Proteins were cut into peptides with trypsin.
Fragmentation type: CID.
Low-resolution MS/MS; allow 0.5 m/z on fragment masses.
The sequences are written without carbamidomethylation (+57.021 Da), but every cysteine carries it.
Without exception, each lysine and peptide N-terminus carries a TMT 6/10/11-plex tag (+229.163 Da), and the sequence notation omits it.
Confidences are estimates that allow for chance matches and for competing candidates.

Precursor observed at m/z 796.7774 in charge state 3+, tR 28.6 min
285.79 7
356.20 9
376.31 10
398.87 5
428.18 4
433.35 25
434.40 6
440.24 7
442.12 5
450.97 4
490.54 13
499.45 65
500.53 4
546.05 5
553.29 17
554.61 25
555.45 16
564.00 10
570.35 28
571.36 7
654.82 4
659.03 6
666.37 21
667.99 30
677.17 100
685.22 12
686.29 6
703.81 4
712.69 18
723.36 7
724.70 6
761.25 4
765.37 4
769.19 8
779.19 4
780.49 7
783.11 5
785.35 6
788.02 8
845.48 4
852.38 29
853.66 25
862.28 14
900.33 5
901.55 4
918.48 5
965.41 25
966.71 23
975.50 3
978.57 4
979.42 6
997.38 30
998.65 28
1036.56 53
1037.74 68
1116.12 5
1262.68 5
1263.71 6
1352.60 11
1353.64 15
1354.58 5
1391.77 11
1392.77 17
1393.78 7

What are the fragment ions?
376.31 [y1], 433.35 [y2], 570.35 [y3], 285.79 [y3^2], 685.22 [y4], 900.33 [y6], 997.38 [y7], 499.45 [y7^2], 564.00 [y8^2], 1352.60 [y10], 677.17 [y10^2], 712.69 [y11^2], 862.28 [y14^2], 918.48 [y15^2], 440.24 [b2], 553.29 [b3], 666.37 [b4], 723.36 [b5], 965.41 [b7], 1036.56 [b8], 1262.68 [b10], 1391.77 [b11], 978.57 [b16^2], 979.42 [y7-H2O], 667.99 [y10-H2O^2], 852.38 [b6 or b14^2], 434.40 [y2 13C], 571.36 [y3 13C], 686.29 [y4 13C]

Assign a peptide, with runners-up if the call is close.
{"PLLIGELAPEEPSQDHGK": 0.99}

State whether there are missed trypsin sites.
Zero.

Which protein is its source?
Acyl-CoA 6-desaturase (FADS2, O95864), residues 88 to 105.